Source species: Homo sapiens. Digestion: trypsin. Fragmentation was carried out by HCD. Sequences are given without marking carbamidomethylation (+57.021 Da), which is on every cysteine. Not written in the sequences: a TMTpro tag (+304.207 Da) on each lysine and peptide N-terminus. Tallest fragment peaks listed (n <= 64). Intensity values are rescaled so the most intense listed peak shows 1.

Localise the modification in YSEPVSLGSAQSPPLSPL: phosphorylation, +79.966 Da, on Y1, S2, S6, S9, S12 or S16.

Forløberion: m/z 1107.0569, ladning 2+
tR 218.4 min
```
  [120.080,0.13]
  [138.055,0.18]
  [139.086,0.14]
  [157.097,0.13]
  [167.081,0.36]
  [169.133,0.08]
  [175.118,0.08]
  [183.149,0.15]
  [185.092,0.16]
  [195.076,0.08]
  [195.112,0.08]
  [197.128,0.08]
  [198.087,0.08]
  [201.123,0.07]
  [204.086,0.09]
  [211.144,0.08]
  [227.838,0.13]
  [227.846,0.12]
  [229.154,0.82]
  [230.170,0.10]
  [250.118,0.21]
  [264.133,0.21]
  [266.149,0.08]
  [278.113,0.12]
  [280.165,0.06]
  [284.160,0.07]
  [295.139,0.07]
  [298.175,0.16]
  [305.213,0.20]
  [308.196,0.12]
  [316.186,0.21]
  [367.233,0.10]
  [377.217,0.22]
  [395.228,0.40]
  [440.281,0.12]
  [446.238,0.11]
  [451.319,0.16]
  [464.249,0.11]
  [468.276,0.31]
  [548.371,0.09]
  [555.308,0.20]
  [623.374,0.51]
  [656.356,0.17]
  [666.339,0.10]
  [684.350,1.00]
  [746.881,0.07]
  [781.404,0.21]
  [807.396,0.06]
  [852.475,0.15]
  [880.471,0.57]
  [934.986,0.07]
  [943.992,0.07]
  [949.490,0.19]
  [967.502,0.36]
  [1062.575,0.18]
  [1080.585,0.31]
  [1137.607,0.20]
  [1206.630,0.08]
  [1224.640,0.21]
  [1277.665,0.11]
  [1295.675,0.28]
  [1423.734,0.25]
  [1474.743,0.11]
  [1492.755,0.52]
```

The fragment evidence, b9 at 1224.640, b10 at 1295.675 and b11 at 1423.734, agrees with S12 but not with S9. S12 fits y3 at 316.186 and y6 at 623.374; the alternative, S16, fails to. Compatible with b6 at 967.502, b7 at 1080.585 and b10 at 1295.675: S12. Not compatible: S6. Modification site S12, peptide YSEPVSLGSAQS[Phospho]PPLSPL.

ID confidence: 99%
Fragment matches: SP-28 internal at 157.097, SP-18 internal at 167.081, PV-28 internal at 169.133, SP internal at 185.092, PP internal at 195.112, PV internal at 197.128, SL internal at 201.123, y2-18 at 211.144, y2 at 229.154, PVS-18 internal at 266.149, PVS internal at 284.160, y3-18 at 298.175, intact tag at 305.213, PPL internal at 308.196, y3 at 316.186, PPLS internal at 395.228, a1 at 440.281, b1 at 468.276, b2 at 555.308, y6 at 623.374, a3 at 656.356, b3-18 at 666.339, b3 at 684.350, b4 at 781.404, a5 at 852.475, b5 at 880.471, b6-18 at 949.490, b6 at 967.502, b7-18 at 1062.575, b7 at 1080.585, b8 at 1137.607, b9-18 at 1206.630, b9 at 1224.640, b10-18 at 1277.665, b10 at 1295.675, b11 at 1423.734, b12-98 at 1492.755